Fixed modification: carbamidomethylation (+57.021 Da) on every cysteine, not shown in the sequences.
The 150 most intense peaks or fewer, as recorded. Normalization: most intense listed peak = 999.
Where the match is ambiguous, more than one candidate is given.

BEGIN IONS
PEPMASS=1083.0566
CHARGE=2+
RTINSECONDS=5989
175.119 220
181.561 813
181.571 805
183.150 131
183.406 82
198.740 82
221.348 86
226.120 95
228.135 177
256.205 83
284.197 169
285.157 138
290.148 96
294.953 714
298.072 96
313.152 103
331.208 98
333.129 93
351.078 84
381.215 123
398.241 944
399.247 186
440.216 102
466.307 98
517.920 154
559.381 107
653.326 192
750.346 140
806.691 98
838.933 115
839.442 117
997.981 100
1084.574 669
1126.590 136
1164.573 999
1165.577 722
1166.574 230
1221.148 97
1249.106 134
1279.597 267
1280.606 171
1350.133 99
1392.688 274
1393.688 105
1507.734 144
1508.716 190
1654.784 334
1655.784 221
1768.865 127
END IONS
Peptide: INK[Acetyl]LFDLDPFK[Acetyl]TMVEDR - 0.90
Precursor error: +5.2 ppm; Intensity explained: 48%; Bond coverage: 9 of 16; Protein match: Putative ATP-dependent RNA helicase YLR419W (YLR419W, Q06698); Location: 183-199; Organism: Saccharomyces cerevisiae
What each peak is: 175.119 -> y1, 228.135 -> b2, 256.205 -> int(K[Acetyl]L-CO), 284.197 -> int(K[Acetyl]L), 285.157 -> int(NK[Acetyl]), 290.148 -> y2, 381.215 -> b3-NH3, 398.241 -> b3, 399.247 -> b3 M+1, 750.346 -> y6, 1164.573 -> y9, 1165.577 -> y9 M+1, 1166.574 -> y9 M+2, 1279.597 -> y10, 1280.606 -> y10 M+1, 1392.688 -> y11, 1393.688 -> y11 M+1, 1654.784 -> y13, 1655.784 -> y13 M+1

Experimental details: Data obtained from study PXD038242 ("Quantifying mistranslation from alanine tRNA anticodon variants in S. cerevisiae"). The sample was taken from Saccharomyces cerevisiae. Sample conditions: material: cells; medium: medium lacking leucine and uracil. Proteolysis was carried out with trypsin. Tandem mass spectra were obtained on Orbitrap Eclipse by means of HCD fragmentation.